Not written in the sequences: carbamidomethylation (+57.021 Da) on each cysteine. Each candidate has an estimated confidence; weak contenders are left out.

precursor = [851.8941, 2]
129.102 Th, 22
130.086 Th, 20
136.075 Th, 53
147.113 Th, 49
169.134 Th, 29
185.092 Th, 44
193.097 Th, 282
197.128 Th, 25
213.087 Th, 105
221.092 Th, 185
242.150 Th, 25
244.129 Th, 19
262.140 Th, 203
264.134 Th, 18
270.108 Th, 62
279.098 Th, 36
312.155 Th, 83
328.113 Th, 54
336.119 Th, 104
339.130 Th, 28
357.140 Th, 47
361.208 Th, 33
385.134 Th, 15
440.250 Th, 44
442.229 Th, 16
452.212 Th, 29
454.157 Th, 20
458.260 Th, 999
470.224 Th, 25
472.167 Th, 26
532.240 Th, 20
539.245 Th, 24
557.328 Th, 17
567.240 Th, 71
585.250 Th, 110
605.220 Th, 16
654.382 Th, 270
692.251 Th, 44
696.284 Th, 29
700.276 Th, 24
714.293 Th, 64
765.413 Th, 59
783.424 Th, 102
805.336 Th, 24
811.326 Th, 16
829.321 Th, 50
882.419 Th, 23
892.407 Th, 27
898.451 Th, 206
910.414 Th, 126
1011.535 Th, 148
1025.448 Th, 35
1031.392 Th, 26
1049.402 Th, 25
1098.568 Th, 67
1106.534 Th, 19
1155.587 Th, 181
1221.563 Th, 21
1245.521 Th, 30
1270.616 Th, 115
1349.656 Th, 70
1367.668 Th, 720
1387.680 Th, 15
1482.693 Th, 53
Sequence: GYDPDGSLDEPVPVDK - very strong
Modified residues: none
Theoretical neutral mass: 1701.7734 Da
Error: +0.2 ppm
Explained intensity: 87%
Bond coverage: 14 of 15
Neutral mass: 1701.774 Da
Marked peaks: 129.102: y1-H2O, 130.086: y1-NH3, 136.075: imm(Y), 147.113: y1, 169.134: internal-PV-CO, 185.092: internal-DP-CO, 193.097: a2, 197.128: internal-PV, 213.087: internal-DP, 221.092: b2, 244.129: y2-H2O, 262.140: y2, 270.108: internal-PDG, 279.098: internal-YD, 312.155: internal-PVD, 328.113: internal-DPD, 336.119: b3, 357.140: internal-PDGS, 361.208: y3, 385.134: internal-DPDG, 440.250: y4-H2O, 458.260: y4, 470.224: internal-PDGSL, 557.328: y5, 585.250: internal-PDGSLD, 605.220: b6, 654.382: y6, 692.251: b7, 765.413: y7-H2O, 783.424: y7, 805.336: b8, 898.451: y8, 1011.535: y9, 1031.392: b10-H2O, 1049.402: b10, 1098.568: y10, 1155.587: y11, 1245.521: b12, 1270.616: y12, 1349.656: y13-H2O, 1367.668: y13, 1482.693: y14

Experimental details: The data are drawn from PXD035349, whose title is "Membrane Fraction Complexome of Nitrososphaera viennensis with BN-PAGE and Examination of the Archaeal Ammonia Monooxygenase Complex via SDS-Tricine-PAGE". The sample under study is from Nitrososphaera viennensis EN76. Recorded for this sample: strain: EN76; material: membrane fraction; medium: freshwater medium with ammonium chloride and pyruvate; setting: continuous bioreactor culture; extract: n-dodecyl-beta-D-maltoside solubilised membrane proteins, gel bands. The protein sample was treated with trypsin for digestion. Measurements were performed with Q Exactive HF as the instrument. Charge deconvolution was applied to those fragments whose charge was readable.